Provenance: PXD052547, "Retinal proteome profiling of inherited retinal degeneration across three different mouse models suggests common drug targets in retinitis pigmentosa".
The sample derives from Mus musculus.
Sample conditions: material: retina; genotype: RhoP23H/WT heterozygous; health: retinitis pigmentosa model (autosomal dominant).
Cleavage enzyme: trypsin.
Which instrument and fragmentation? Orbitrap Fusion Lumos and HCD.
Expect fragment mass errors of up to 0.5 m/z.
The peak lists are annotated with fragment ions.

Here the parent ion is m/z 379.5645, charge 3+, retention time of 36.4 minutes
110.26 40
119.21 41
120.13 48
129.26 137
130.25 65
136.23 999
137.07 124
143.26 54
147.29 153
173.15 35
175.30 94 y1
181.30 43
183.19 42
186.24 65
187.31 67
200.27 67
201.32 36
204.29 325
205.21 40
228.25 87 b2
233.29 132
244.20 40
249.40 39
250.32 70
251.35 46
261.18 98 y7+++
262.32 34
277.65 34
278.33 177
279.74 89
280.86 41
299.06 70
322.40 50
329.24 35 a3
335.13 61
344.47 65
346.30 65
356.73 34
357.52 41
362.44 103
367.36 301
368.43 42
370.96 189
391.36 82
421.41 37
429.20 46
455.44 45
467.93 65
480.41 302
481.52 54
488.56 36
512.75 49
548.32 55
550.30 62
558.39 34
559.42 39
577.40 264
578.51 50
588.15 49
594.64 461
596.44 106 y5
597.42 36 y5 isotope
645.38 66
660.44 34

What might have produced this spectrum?
LNELAPVKPR
Estimated confidence: 99%